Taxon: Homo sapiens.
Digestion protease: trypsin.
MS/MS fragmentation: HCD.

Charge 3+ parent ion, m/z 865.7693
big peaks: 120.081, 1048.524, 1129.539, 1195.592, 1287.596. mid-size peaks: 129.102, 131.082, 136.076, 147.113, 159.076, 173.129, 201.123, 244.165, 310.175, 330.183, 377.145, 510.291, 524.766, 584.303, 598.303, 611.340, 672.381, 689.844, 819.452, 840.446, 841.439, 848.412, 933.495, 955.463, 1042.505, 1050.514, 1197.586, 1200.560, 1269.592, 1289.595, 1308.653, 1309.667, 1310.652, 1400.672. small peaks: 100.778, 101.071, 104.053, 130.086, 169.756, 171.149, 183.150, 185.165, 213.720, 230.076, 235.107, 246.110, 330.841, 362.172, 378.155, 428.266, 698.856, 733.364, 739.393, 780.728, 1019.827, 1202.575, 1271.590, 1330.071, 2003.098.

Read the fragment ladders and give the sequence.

The precursor ion (m/z 865.7693, charge 3+) has a neutral mass of 2594.286 Da.

Here is the y series, read from the C-terminus and starting from water plus a proton (19.018):
y1 147.113: +128.095 = K
y2 310.175: +163.062 = Y
y4 510.291: +200.116 = perhaps L/I + S, or T + V (order unknown)
y5 611.340: +101.049 = T
y6 739.393: +128.053 = Q
y7 840.446: +101.053 = T
y8 955.463: +115.017 = D
y9 1042.505: +87.042 = S
y10 1129.539: +87.034 = S
y11 1200.560: +71.021 = A
y12 1287.596: +87.036 = S
y13 1400.672: +113.076 = L/I
Final y -> MH+: 1194.62 = residues left unassigned

From a start of one proton (1.007), the b ions read from the N-terminal end:
b2 201.123: +200.116 = perhaps L/I + S, or T + V (order unknown)
b4 428.266: +227.143 = perhaps A + R, or L/I + N, or Q + V (order unknown)
b6 672.381: +244.115 = perhaps F + P, or L/I + M (order unknown)
b7 819.452: +147.071 = F
b8 933.495: +114.043 = N
b9 1048.524: +115.029 = D
b10 1195.592: +147.068 = F

From these steps alone: <200.116><227.143><244.115>FNDFLSASSDTQT<200.116>YK. Mass does not tell L from I, so L stands for either.

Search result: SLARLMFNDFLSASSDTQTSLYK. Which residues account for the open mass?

The gap of 200.116 is SL, calculated 200.116.
The gap of 227.143 is AR, calculated 227.138.
The gap of 244.115 is LM, calculated 244.125.
The gap of 200.116 is SL, calculated 200.116.
The whole peptide comes to 2594.269 Da, against 2594.286 measured.

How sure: 0.90
Fragment matches: Imm-F = 120.081; b9 = 1048.524; y10 = 1129.539; b10 = 1195.592; y12 = 1287.596; y9 = 1042.505; b9(2+) = 524.766; y1 = 147.113; a2 = 173.129; y4 = 510.291; y2 = 310.175; b11 isotope = 1309.667; b6 = 672.381; y11 = 1200.560; b2 = 201.123; y1-H2O = 129.102; y8 = 955.463; b10(2+) = 598.303; y5 = 611.340; b11 = 1308.653; b7 = 819.452; y7 = 840.446; a3 = 244.165; internal FND = 377.145; y12-H2O = 1269.592; Imm-Y = 136.076; y13 = 1400.672; internal SA-CO = 131.082; b12-NH3(2+) = 689.844; internal SA = 159.076; b8 = 933.495; y1-NH3 = 130.086; internal ND = 230.076; y6 = 739.393; internal SAS = 246.110; b4 = 428.266; Imm-Q = 101.071; Imm-M = 104.053